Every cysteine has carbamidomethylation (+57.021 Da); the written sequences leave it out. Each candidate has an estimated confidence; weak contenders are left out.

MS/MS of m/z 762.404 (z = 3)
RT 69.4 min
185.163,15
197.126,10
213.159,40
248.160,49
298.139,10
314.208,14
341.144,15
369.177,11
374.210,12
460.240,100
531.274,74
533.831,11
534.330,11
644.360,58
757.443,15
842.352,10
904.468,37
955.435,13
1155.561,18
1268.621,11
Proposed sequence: VLTPAEASAEADLIM[Oxidation]ILAPDTK (prob. 0.90)
PTMs: oxidation on M15 | Calculated mass: 2284.1872 Da | Intensity explained: 87% | Bond coverage: 10 of 21
Labelled peaks:
* 248.160 = y_2+
* 460.240 = y_4+
* 531.274 = y_5+
* 644.360 = y_6+
* 757.443 = y_7+
* 904.468 = y_8+
* 213.159 = b_2+
* 314.208 = b_3+
* 1155.561 = b_12+
* 1268.621 = b_13+
* 185.163 = a_2+
* 298.139 = internal PAE
* 369.177 = internal PAEA
* 374.210 = internal LIM[Oxidation]

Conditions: Organism: Amycolatopsis mediterranei S699. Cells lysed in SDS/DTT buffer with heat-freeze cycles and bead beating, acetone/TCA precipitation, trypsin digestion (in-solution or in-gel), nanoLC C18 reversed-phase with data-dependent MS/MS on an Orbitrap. Digested with trypsin. Instrument | Q Exactive.